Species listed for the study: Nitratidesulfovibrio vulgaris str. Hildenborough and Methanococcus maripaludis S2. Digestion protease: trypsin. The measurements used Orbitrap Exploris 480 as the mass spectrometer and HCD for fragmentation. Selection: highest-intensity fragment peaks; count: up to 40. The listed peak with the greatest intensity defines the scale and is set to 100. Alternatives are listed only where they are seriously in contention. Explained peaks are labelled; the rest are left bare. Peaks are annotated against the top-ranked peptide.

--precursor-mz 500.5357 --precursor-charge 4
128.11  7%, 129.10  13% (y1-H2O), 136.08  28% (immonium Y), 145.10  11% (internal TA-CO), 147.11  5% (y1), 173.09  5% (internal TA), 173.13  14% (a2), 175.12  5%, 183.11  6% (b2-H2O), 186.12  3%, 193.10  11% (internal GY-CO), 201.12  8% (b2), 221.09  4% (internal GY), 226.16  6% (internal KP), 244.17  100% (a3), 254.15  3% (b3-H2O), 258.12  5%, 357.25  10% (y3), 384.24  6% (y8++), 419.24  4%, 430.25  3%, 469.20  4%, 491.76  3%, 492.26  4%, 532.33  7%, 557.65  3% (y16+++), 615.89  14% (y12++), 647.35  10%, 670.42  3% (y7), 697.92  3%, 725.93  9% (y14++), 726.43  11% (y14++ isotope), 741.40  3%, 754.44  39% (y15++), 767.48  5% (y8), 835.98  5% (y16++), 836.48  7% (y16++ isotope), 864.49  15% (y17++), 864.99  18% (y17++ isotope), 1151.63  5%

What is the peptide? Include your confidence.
{"VTAGYGGYPRPLPGGAKPIK": "good, 95%"}

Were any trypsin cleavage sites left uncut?
Missed sites: 0.

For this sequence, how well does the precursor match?
The error is +4.3 ppm, given a calculated m/z of 500.5335.

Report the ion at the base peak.
m/z 244.17 is assigned as a3, that is, the first 3 residues (VTA), charge 1+, minus CO.

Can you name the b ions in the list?
b2.